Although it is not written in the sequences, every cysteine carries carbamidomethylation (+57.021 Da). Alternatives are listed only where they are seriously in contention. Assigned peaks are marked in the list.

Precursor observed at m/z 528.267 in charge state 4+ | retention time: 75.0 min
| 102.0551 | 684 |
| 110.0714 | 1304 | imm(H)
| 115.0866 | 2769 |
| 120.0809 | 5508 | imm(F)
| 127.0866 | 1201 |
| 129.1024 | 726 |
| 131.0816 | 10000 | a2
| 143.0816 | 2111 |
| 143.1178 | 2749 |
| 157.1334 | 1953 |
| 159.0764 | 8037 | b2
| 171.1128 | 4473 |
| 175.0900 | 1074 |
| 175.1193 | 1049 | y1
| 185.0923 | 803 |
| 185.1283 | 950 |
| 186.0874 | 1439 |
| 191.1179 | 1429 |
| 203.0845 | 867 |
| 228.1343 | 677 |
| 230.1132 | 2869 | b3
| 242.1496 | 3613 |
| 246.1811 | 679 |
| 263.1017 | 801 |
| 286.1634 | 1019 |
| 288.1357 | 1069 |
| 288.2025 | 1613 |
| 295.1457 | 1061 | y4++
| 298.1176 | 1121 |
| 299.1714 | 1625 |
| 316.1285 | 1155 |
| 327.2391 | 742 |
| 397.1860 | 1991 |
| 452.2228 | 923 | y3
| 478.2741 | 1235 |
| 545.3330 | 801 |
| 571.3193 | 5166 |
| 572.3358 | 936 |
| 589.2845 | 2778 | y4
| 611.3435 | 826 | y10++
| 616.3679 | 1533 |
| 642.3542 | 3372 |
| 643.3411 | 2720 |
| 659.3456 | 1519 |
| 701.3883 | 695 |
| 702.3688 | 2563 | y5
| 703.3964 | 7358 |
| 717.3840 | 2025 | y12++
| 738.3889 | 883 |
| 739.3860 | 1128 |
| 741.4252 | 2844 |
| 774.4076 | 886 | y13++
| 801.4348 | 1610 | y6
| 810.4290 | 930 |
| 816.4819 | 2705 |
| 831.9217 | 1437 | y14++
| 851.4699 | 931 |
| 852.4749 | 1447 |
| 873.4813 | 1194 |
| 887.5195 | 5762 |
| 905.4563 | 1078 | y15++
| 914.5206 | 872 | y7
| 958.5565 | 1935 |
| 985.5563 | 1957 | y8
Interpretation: SAAAFDNPDHVAIVIHNYR, probability 0.99
Theoretical neutral mass: 2109.0392 Da
Explained intensity: 36%
Backbone bonds with an ion: 14 of 18
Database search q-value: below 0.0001
Observed mass: 2109.039 Da

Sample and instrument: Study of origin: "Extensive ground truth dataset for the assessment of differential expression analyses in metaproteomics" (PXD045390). Proteolytic enzyme: trypsin. The mass spectrometer used was Orbitrap Exploris 480, with HCD as the fragmentation method.